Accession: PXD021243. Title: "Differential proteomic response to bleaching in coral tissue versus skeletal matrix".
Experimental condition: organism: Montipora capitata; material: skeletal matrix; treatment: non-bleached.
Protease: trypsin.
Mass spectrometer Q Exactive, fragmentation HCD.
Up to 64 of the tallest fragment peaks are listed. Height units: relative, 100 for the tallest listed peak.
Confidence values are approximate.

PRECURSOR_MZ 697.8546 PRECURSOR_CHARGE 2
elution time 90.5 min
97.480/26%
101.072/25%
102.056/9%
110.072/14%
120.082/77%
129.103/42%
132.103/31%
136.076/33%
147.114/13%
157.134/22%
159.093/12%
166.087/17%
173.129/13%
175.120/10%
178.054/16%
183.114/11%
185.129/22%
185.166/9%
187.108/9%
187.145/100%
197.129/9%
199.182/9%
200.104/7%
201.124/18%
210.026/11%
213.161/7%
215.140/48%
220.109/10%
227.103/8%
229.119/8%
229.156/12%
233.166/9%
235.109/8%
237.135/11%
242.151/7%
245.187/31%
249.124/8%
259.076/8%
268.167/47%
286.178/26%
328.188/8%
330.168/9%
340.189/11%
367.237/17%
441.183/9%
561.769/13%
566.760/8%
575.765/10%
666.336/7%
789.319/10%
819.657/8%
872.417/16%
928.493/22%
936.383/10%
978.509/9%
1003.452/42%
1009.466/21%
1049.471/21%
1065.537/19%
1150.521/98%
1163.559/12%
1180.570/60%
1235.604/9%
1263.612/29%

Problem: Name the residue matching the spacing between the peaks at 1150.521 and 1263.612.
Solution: For a gap of 113.091, the match is leucine or isoleucine (L/I), with residue mass 113.084.

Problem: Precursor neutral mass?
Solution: By the relation M = (m/z − 1.00728) × 2, M is 1393.695 Da.

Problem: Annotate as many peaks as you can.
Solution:
- 132.103: y1+ +I
- 245.187: y2+ +L
- 978.509: y7+
- 1065.537: y8+ +S
- 1180.570: y9+ +D
- 215.140: b2+ +TL
- 330.168: b3+ +D
- 1003.452: b8+
- 1150.521: b9+ +F
- 575.765: b9++
- 1263.612: b10+ +L
- 197.129: b2-H2O+
- 566.760: b9-H2O++
- 187.145: a2+
- 1235.604: a10+
- 201.124: internal LD-CO
- 229.119: internal LD
- 102.056: Imm-E
- 120.082: Imm-F
- 159.093: Imm-W

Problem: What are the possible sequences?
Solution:
1. TLDSWRDEFLI (prob. 99%)

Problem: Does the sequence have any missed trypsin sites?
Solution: Yes, 1; the enzyme did not cut after R6.